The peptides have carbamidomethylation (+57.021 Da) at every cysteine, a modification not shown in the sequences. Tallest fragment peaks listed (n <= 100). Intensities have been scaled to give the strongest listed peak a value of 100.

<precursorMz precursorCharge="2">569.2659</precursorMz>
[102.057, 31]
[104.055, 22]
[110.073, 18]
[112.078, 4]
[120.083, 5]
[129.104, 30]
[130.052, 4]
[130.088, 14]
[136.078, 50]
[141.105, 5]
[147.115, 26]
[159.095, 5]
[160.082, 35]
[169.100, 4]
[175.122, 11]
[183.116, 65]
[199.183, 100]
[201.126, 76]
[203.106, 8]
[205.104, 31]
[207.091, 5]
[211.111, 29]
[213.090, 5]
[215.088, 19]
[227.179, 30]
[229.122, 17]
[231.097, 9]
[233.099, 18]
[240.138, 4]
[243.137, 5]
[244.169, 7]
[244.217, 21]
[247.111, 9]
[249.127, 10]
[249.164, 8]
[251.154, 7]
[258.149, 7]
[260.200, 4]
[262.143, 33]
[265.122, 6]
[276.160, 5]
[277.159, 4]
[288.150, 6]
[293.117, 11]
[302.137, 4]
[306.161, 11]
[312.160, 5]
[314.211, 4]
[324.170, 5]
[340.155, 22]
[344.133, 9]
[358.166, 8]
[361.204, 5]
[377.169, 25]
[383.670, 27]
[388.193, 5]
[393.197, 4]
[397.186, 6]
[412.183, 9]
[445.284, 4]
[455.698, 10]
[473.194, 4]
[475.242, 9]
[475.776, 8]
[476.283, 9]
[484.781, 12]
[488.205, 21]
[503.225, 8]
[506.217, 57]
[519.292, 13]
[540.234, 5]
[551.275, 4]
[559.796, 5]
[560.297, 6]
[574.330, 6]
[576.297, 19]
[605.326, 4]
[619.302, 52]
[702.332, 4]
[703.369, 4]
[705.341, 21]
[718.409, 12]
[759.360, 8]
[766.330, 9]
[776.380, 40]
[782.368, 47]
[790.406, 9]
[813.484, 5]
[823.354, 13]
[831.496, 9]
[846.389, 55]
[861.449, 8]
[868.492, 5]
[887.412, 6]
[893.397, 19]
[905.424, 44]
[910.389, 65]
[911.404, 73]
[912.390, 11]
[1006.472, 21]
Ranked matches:
  MTEAETNWR - very likely, 90%
Monoisotopic mass: 1136.4921 Da; Share of listed intensity explained: 18%; Protein: tRNA (Adenosine(37)-N6)-threonylcarbamoyltransferase complex dimerization subunit type 1 TsaB (tsaB, A0A1D2L2W7); Species: Brochothrix thermosphacta; Residues whose order the peaks leave open: T6-N7
Annotation:
| m/z | ion |
|---|---|
| 102.057 | imm E |
| 104.055 | imm M |
| 159.095 | imm W |
| 175.122 | y1 |
| 205.104 | a2 |
| 215.088 | b2-18 |
| 233.099 | b2 |
| 344.133 | b3-18 |
| 361.204 | y2 |
| 576.297 | y4 |
| 705.341 | y5 |
| 759.360 | y6-17 |
| 776.380 | y6 |
| 887.412 | y7-18 |
| 905.424 | y7 |
| 1006.472 | y8 |

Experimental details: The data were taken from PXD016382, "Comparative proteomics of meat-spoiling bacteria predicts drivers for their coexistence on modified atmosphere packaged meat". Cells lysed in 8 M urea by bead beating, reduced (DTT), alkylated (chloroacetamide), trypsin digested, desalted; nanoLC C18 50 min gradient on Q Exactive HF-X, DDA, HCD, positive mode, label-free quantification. Experimental condition: material: bacterial cells; medium: meat simulation medium; time: exponential growth phase. The protease here was trypsin. MS/MS on Q Exactive HF-X, fragmentation by HCD.